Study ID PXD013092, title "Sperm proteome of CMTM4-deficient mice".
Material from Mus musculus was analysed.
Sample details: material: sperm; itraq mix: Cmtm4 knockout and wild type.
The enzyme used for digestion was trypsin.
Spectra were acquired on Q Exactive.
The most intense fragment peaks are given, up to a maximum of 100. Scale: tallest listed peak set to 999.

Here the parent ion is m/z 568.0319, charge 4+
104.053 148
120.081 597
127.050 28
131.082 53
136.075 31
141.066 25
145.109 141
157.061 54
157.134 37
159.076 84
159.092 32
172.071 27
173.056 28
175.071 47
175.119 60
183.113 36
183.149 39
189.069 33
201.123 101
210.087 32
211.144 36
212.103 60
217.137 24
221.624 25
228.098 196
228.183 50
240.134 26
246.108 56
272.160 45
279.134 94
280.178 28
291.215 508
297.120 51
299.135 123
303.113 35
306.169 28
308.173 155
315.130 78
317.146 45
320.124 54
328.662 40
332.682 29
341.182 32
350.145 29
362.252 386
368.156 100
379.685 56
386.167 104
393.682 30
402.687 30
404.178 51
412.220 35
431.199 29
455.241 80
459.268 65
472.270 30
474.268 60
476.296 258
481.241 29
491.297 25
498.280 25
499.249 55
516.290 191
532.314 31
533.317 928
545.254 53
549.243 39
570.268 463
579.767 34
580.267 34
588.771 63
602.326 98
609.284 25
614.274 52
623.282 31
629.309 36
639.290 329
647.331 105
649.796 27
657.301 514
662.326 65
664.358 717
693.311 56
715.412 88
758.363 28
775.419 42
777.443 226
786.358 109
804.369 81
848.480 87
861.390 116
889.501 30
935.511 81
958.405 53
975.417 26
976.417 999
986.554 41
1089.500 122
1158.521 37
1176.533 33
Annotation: {"104.053": "immonium M", "120.081": "immonium F", "131.082": "internal SA-CO", "136.075": "immonium Y", "141.066": "internal SA-H2O", "145.109": "tag ion", "157.061": "internal SS-H2O", "159.076": "internal SA", "172.071": "internal GN", "173.056": "internal GD", "175.071": "internal SS", "183.113": "internal LS-H2O", "189.069": "internal MG", "201.123": "internal LS", "228.098": "internal SSA-H2O", "246.108": "internal SSA", "272.160": "internal SAI", "280.178": "a1", "291.215": "y1", "303.113": "internal MGN", "308.173": "b1", "317.146": "internal SASA", "320.124": "internal FGD", "332.682": "y5²⁺", "362.252": "y2", "455.241": "b2", "459.268": "y3-NH3", "476.296": "y3", "516.290": "y4-NH3", "533.317": "y4", "570.268": "b3", "629.309": "a4", "639.290": "b4-H2O", "647.331": "y5-NH3", "657.301": "b4", "664.358": "y5", "777.443": "y6", "786.358": "b5-H2O", "804.369": "b5", "848.480": "y7", "861.390": "b6", "935.511": "y8", "958.405": "b7-H2O", "976.417": "b7", "1089.500": "b8", "1158.521": "b9-H2O", "1176.533": "b9"}
Top candidate: (itraq4)-YFDSFGDLSSASAIMGNAK(itraq4)
Probability correct: 0.99
Next best: nothing close
Modified residues: an iTRAQ 4-plex tag on the N-terminus and an iTRAQ 4-plex tag on K19
Molecular formula: C95[13C]6H153N23[15N]2O32S
Matched intensity: 78%
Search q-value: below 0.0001
Measured neutral mass: 2268.098 Da
Order not shown by the fragments: S10-A11